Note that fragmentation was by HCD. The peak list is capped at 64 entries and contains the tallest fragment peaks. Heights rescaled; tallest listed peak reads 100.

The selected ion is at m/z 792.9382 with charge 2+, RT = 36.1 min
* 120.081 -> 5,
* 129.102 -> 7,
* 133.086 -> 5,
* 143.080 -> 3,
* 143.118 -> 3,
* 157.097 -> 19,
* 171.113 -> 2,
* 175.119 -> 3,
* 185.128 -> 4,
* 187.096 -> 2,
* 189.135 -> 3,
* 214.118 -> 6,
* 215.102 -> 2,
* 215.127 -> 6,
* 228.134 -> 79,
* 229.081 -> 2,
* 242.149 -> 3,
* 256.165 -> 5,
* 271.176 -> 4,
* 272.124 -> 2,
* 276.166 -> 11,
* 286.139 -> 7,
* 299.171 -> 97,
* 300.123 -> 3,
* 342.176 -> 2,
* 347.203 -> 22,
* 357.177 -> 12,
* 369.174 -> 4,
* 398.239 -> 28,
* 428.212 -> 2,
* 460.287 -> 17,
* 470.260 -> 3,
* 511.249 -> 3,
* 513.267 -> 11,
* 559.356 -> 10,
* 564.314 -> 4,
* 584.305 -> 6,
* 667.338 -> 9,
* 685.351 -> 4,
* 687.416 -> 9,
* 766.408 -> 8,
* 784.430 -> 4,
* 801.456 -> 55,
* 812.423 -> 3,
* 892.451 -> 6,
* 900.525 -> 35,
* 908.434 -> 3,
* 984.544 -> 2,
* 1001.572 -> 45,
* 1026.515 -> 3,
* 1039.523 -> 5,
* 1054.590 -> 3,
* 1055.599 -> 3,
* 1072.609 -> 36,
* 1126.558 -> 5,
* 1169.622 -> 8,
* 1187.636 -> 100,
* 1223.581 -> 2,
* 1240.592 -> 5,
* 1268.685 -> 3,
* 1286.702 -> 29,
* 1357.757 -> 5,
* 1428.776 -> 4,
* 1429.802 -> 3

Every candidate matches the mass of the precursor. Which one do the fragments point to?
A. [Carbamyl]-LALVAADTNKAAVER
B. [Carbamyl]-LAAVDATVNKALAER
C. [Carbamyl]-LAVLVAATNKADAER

Pick B, [Carbamyl]-LAAVDATVNKALAER. Per candidate, the matched b and y ions number 5 for A, 16 for B and 5 for C.

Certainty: high, 99%
Ions assigned: {"a(1)": 129.102, "int. AA": 143.080, "int. AV-CO": 143.118, "b(1)": 157.097, "int. AV": 171.113, "y(1)": 175.119, "int. AL": 185.128, "int. VN": 214.118, "int. VD": 215.102, "b(2)": 228.134, "int. AAV": 242.149, "int. ALA": 256.165, "a(3)": 271.176, "int. AVD": 286.139, "b(3)": 299.171, "int. AAVD": 357.177, "b(4)": 398.239, "b(5)": 513.267, "b(6)": 584.305, "b(7)-H2O": 667.338, "b(7)": 685.351, "y(6)": 687.416, "b(8)-H2O": 766.408, "y(7)": 801.456, "y(8)": 900.525, "y(9)-NH3": 984.544, "y(9)": 1001.572, "y(10)-H2O": 1054.590, "y(10)-H2O isotope": 1055.599, "y(10)": 1072.609, "y(11)-H2O": 1169.622, "y(11)": 1187.636, "y(12)-H2O": 1268.685, "y(12)": 1286.702, "y(14)": 1428.776}